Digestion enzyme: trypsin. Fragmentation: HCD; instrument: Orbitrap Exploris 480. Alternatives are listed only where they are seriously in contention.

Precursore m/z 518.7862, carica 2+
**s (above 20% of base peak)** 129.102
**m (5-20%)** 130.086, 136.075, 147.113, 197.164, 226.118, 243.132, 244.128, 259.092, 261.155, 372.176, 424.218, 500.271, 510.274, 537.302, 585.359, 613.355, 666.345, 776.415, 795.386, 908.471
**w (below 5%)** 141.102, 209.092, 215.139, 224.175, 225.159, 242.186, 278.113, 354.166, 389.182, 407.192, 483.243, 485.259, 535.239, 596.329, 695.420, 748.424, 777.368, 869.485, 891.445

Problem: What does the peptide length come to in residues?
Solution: A total of 8 residues.

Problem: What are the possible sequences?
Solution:
#1 KLEEIYNK, probability 99%

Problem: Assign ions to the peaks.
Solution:
m/z 129.102: y1-H2O
m/z 130.086: y1-NH3
m/z 136.075: imm Y
m/z 147.113: y1
m/z 215.139: int(LE-CO)
m/z 224.175: b2-H2O
m/z 225.159: b2-NH3
m/z 242.186: b2
m/z 243.132: int(LE)
m/z 244.128: y2-NH3
m/z 259.092: int(EE)
m/z 261.155: y2
m/z 278.113: int(YN)
m/z 354.166: int(LEE-H2O)
m/z 372.176: int(LEE)
m/z 407.192: y3-NH3
m/z 424.218: y3
m/z 483.243: b4-NH3
m/z 485.259: int(LEEI)
m/z 500.271: b4
m/z 510.274: p-NH3++
m/z 535.239: int(EEIY)
m/z 537.302: y4
m/z 585.359: a5
m/z 596.329: b5-NH3
m/z 613.355: b5
m/z 666.345: y5
m/z 748.424: a6
m/z 776.415: b6
m/z 795.386: y6
m/z 891.445: y7-NH3
m/z 908.471: y7

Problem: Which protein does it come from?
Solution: EF-hand domain-containing protein (AXG93_1847s1380, A0A176VIC0), residues 291 to 298.

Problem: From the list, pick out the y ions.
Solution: y1, y2, y3, y4, y5, y6 and y7.